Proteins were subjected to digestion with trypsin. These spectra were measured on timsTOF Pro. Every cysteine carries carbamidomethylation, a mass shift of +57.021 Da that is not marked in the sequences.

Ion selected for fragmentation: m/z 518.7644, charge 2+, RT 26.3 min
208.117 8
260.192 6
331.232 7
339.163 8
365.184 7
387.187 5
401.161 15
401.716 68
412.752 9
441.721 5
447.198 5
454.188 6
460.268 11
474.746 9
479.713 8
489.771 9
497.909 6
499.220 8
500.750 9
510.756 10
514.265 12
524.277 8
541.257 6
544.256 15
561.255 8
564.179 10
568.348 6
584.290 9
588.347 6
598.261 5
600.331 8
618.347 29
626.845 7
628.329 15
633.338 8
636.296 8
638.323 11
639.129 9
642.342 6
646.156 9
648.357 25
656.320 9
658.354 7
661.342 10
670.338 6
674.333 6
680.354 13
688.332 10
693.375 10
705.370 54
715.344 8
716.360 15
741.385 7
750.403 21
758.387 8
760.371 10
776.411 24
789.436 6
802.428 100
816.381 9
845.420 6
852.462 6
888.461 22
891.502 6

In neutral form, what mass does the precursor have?
In daltons, 1035.514, from (m/z − 1.00728) × 2.

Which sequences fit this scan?
#1 FSPSGTEALK (0.99)

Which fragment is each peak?
260.192 → y2
331.232 → y3
401.716 → y8^2
460.268 → y4
600.331 → y6-18
618.347 → y6
705.370 → y7
802.428 → y8

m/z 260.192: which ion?
You are looking at y2 at m/z 260.192, which corresponds to the last 2 residues (LK), charge 1+.

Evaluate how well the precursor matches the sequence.
The error is -9.1 ppm, given a calculated m/z of 518.7691.